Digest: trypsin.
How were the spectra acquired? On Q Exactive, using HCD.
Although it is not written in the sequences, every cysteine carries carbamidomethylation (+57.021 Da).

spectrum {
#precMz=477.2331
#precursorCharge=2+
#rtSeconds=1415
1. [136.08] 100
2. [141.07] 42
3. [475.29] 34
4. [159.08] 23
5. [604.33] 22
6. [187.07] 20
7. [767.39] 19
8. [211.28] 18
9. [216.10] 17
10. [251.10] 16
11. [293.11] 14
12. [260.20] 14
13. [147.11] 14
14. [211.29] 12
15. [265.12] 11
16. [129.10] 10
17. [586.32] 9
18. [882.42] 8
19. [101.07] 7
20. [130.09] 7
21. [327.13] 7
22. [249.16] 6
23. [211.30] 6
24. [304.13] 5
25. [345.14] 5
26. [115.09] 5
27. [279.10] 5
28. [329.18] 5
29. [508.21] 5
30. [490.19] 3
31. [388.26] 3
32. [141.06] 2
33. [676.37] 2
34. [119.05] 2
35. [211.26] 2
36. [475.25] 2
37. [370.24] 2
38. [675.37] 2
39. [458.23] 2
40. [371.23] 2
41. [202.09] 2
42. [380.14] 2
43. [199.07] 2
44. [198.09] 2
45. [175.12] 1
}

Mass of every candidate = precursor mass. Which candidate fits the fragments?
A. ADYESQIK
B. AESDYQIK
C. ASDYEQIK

Candidate A. Matched b and y ions stand at 8 for A, 4 for B and 5 for C.

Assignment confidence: firm, 99%
Interpreted peaks: imm(Q) 101.07; y(1)-H2O 129.10; y(1)-NH3 130.09; imm(Y) 136.08; y(1) 147.11; a(2) 159.08; b(2) 187.07; int(SQ-H2O) 198.09; int(SQ) 216.10; int(DY-CO) 251.10; y(2) 260.20; int(YE-CO) 265.12; int(DY) 279.10; int(YE) 293.11; int(ESQ-H2O) 327.13; int(SQI) 329.18; int(ESQ) 345.14; y(3)-H2O 370.24; y(3)-NH3 371.23; int(YES) 380.14; y(3) 388.26; int(ESQI) 458.23; y(4) 475.29; int(YESQ) 508.21; y(5)-H2O 586.32; y(5) 604.33; y(6) 767.39; y(7) 882.42